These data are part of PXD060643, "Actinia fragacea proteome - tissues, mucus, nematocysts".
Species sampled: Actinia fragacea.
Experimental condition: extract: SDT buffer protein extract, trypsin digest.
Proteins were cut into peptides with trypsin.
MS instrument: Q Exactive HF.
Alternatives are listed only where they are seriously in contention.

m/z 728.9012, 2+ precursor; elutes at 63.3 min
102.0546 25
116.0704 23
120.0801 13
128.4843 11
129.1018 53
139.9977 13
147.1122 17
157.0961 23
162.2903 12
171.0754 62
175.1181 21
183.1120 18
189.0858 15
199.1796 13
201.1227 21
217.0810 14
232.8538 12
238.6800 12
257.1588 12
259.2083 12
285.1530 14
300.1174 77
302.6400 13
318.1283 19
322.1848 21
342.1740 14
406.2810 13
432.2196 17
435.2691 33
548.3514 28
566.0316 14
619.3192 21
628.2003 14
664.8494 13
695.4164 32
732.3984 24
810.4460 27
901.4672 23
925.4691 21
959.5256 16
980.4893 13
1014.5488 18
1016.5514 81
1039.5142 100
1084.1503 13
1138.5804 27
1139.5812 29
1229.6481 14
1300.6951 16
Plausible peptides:
- GVAGGVGNLLC(cam)QLAK (99%)
Chemical formula: C62H109N19O19S
Monoisotopic mass: 1455.7868 Da
Precursor error: +0.7 ppm
Explained intensity: 29%
Bonds covered: 9 of 14
From protein: Uncharacterized protein LOC116307088 (LOC116307088, A0A6P8J0U0)
Precursor neutral mass: 1455.788 Da
Order not shown by the fragments: G1-V2, N8-L9, C11-A14
Peak identities: y9 at 1016.5514; a2 at 129.1018; y6 at 732.3984; b2 at 157.0961; y5 at 619.3192; y2-NH3 at 201.1227; y1 at 147.1122; y8 at 959.5256; y13 at 1300.6951; y12 at 1229.6481; b4 at 285.1530; b5 at 342.1740; b11-H2O at 980.4893; a4 at 257.1588